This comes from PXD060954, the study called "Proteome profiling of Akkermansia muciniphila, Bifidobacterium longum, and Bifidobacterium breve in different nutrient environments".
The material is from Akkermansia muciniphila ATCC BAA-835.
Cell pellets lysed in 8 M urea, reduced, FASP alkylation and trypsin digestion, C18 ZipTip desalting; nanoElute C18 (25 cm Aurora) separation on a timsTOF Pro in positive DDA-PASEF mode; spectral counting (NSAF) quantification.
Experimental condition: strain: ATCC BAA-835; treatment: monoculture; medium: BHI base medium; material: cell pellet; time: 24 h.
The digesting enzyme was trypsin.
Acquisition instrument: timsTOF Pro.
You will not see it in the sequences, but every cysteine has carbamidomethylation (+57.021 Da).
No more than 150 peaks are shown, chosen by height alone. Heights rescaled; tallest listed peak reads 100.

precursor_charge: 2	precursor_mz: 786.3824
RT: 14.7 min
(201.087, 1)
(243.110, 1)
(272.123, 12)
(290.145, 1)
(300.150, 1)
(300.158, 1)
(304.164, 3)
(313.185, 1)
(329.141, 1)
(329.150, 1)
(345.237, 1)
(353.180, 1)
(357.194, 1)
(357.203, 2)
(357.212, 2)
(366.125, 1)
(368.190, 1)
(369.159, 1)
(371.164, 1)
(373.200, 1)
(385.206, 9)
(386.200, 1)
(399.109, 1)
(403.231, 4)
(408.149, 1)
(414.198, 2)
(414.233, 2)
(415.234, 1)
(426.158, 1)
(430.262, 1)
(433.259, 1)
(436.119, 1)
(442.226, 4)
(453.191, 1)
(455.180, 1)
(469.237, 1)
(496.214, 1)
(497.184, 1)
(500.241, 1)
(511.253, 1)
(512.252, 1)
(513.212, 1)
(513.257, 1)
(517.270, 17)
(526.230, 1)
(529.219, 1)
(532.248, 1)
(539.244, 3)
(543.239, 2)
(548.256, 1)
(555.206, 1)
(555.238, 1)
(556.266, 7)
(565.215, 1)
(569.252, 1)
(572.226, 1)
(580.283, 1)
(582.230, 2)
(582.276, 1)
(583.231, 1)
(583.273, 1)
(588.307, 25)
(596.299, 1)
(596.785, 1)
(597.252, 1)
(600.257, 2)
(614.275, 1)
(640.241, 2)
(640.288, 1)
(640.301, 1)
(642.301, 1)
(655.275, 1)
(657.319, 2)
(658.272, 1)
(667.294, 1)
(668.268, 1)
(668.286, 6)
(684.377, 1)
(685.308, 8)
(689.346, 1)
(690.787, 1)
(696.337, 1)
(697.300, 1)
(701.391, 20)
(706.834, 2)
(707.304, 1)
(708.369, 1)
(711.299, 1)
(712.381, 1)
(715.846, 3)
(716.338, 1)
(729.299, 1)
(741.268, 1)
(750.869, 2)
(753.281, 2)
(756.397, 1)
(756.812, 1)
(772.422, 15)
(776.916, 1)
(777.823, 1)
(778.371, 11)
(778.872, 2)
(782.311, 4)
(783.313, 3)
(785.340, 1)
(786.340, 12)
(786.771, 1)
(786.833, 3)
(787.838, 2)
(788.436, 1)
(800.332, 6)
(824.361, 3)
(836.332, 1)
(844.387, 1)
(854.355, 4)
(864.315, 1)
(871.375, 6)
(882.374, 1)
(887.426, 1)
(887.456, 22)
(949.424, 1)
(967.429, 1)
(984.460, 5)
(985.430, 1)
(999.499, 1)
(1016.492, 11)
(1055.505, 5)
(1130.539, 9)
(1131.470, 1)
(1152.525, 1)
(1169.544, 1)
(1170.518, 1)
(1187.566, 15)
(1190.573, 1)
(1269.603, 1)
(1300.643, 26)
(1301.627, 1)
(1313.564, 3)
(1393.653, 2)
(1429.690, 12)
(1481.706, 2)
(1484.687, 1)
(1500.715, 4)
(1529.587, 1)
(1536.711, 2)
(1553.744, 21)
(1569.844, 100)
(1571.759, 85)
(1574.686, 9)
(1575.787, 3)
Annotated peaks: 304.164: y2+, 403.231: y3+, 517.270: y4+, 588.307: y5+, 701.391: y6+, 772.422: y7+, 887.456: y8+, 1016.492: y9+, 1130.539: y10+, 1187.566: y11+, 1300.643: y12+, 1429.690: y13+, 1500.715: y14+, 750.869: y14++, 272.123: b3+, 385.206: b4+, 442.226: b5+, 556.266: b6+, 685.308: b7+, 800.332: b8+, 871.375: b9+, 984.460: b10+, 1055.505: b11+, 1169.544: b12+, 386.200: y3-NH3+, 500.241: y4-NH3+, 684.377: y6-NH3+, 1170.518: y11-NH3+, 642.301: y12-NH3++, 706.834: y13-NH3++, 539.244: b6-NH3+, 667.294: b7-H2O+, 668.286: b7-NH3+, 854.355: b9-NH3+, 967.429: b10-NH3+, 1152.525: b12-NH3+, 357.212: a4+, 414.233: a5+, 657.319: a7+, 1571.759: prec+, 201.087: AE internal, 414.198: ELGN internal, 415.234: a5+ iso1
Leading candidate: AAELGNEDALANVER 99%
Theoretical neutral mass: 1570.7587 Da
Mass error: -5.4 ppm
Backbone bonds with an ion: 13 of 14
From protein: Sel1 domain protein repeat-containing protein (Amuc_2163, B2UPU2)
Precursor neutral mass: 1570.750 Da